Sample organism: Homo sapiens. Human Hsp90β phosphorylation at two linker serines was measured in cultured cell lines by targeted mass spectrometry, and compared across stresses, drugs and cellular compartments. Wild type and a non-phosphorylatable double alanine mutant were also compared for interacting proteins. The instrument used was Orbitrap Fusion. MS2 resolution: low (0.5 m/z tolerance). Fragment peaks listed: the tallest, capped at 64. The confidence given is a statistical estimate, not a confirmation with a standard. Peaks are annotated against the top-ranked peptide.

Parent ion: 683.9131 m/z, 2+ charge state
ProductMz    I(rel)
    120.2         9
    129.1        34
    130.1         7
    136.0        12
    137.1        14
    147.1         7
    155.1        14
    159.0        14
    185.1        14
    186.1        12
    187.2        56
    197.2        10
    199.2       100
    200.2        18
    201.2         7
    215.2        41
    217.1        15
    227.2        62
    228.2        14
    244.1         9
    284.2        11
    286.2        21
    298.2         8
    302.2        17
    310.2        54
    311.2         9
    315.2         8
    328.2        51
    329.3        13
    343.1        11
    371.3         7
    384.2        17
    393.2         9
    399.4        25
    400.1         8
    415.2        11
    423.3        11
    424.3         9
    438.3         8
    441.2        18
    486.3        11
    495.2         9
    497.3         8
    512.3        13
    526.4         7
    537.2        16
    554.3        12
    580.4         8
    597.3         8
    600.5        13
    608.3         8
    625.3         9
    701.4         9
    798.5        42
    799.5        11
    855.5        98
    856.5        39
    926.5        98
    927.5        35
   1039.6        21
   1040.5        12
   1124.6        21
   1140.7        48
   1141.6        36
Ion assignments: y1 +K(+8.01) at 155.1, y2 +F at 302.2, y3 +I at 415.2, y4 +A at 486.3, y5 +N at 600.5, y6 +T at 701.4, y7 +P at 798.5, y8 +G at 855.5, y9 +A at 926.5, y10 +L at 1039.6, y11 +T at 1140.7, b2 +II at 227.2, b3 +T at 328.2, b4 +L at 441.2, b5 +A at 512.3, y1-H2O at 137.1, y2-H2O at 284.2, b3-H2O at 310.2, b4-H2O at 423.3, a2 at 199.2, immonium F at 120.2, y7+i at 799.5, y8+i at 856.5, y9+i at 927.5, y10+i at 1040.5, y11+i at 1141.6
What it could be:
1. IITLAGPTNAIFK(+8.01) [secure]
Explained intensity: 62%
Bonds covered: 11 of 12
Taxon: Homo sapiens
Stretches of unproven order: none